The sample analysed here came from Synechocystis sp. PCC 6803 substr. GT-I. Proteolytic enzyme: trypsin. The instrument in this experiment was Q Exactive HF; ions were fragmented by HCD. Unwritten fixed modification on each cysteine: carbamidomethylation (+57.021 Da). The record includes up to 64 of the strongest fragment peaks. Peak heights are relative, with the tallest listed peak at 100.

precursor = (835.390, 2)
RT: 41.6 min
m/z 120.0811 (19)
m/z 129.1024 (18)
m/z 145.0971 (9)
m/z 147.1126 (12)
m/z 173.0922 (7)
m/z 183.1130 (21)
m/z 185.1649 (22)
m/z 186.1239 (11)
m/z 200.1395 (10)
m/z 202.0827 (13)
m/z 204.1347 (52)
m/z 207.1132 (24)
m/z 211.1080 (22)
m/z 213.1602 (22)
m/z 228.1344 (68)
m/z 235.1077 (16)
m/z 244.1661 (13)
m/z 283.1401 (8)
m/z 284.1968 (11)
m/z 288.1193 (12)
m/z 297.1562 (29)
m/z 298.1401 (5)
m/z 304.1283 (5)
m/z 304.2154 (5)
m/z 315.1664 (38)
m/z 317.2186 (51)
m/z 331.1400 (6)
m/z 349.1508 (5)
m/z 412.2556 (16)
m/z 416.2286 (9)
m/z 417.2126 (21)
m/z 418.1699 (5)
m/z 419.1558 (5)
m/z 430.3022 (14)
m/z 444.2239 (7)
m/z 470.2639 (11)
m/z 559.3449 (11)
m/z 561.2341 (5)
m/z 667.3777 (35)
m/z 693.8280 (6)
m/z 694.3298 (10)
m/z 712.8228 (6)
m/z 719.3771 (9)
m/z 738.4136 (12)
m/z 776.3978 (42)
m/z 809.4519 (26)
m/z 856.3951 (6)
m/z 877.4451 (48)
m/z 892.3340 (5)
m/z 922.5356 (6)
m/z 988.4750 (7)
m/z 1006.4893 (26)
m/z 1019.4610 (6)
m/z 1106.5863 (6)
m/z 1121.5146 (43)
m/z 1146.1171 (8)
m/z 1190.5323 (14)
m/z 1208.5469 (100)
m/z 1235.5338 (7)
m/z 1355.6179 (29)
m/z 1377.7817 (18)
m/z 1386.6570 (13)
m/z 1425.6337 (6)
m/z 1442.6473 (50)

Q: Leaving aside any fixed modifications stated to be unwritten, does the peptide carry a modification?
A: No, there is none to report.

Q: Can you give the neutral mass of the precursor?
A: Taking the proton mass 1.00728 off the m/z and then multiplying by 2 gives 1668.765 Da.

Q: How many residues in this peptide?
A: Residue count: 15.

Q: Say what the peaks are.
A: y1+ (147.1126) | y2+ (204.1347) | y3+ (317.2186) | y4+ (430.3022) | y5+ (559.3449) | y6+ (719.3771) | y7+ (776.3978) | y8+ (877.4451) | y9+ (1006.4893) | y10+ (1121.5146) | y11+ (1208.5469) | y12+ (1355.6179) | y13+ (1442.6473) | b2+ (228.1344) | b3+ (315.1664) | y1-H2O+ (129.1024) | y2-H2O+ (186.1239) | y9-H2O+ (988.4750) | y11-H2O+ (1190.5323) | y13-NH3+ (1425.6337) | y13-H2O++ (712.8228) | b2-NH3+ (211.1080) | b3-H2O+ (297.1562) | b3-NH3+ (298.1401) | b4-H2O+ (444.2239) | a2+ (200.1395) | internal NS (202.0827) | internal SF-CO (207.1132) | internal SF (235.1077) | internal ILG (284.1968) | internal ETG (288.1193) | internal NSF-H2O (331.1400) | internal NSF (349.1508) | imm(F) (120.0811)

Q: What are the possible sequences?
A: LNSFSDETGCEILGK - near certain

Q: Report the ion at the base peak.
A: m/z: 1208.5469 | Ion: y11+ | Description: the last 11 residues (SDETGCEILGK), charge 1+

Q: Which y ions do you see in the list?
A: y1, y2, y3, y4, y5, y6, y7, y8, y9, y10, y11, y12 and y13.

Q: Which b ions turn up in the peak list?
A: b2 and b3.

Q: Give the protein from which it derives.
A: cysteine synthase (cysM, P72662), residues 19 to 33.